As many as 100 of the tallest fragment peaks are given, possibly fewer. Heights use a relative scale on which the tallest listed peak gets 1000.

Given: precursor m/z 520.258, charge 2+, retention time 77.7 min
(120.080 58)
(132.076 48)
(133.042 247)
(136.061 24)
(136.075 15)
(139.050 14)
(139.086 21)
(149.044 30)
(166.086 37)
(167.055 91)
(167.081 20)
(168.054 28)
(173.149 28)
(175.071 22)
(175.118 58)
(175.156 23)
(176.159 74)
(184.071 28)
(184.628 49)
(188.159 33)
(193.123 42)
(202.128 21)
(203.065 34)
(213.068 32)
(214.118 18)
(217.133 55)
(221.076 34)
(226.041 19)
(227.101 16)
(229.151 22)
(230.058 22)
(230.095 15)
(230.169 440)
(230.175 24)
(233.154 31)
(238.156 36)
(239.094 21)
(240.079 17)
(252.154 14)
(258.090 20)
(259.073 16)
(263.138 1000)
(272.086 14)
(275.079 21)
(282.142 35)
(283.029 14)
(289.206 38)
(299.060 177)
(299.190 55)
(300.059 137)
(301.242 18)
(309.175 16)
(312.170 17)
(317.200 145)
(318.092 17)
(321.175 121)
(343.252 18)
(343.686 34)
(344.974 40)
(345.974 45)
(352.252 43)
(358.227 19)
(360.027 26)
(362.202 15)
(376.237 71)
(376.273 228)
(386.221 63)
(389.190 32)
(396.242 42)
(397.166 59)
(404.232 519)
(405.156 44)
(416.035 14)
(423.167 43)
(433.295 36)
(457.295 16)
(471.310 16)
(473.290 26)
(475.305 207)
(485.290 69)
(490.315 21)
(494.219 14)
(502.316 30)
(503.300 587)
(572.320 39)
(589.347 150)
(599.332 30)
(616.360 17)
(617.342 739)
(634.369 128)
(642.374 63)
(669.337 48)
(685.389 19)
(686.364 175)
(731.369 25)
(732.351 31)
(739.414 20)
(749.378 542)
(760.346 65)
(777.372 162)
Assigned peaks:
166.086	y1 +F
263.138	y2 +P
423.167	y3 +C[Carbamidomethyl]
317.200	b1 +[TMT6plex]-S
404.232	b2 +S
503.300	b3 +V
617.342	b4 +N
777.372	b5 +C[Carbamidomethyl]
405.156	y3-H2O
386.221	b2-H2O
485.290	b3-H2O
599.332	b4-H2O
760.346	b5-NH3
289.206	a1
376.237	a2
475.305	a3
589.347	a4
749.378	a5
214.118	internal-VN
230.095	internal-C[Carbamidomethyl]P-CO
258.090	internal-C[Carbamidomethyl]P
275.079	internal-NC[Carbamidomethyl]
120.080	F immonium
133.042	C(cam) immonium
230.169	intact tag
Proposed sequence: [TMT6plex]-SSVNC[Carbamidomethyl]PF 0.99
Monoisotopic mass: 1038.5007 Da
Intensity explained: 64%
Backbone bonds with an ion: 6 of 6
Order taken from the database: none

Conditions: Sample organism: Homo sapiens. SP3 cleanup, LysC/trypsin digestion, TMT-11plex labelling with pervanadate-treated pTyr booster channel; SH2-superbinder pTyr enrichment then Ti4+-IMAC pSer/pThr enrichment; high-pH reversed-phase fractionation; nanoLC C18 on a Q Exactive Plus in DDA mode. Recorded for this sample: material: cells; medium: IMDM with GlutaMAX and 10% fetal bovine serum; extract: pSer/pThr phosphopeptides (Ti4+-IMAC). Proteins were subjected to digestion with trypsin. Note that the data were acquired on Q Exactive Plus with HCD fragmentation.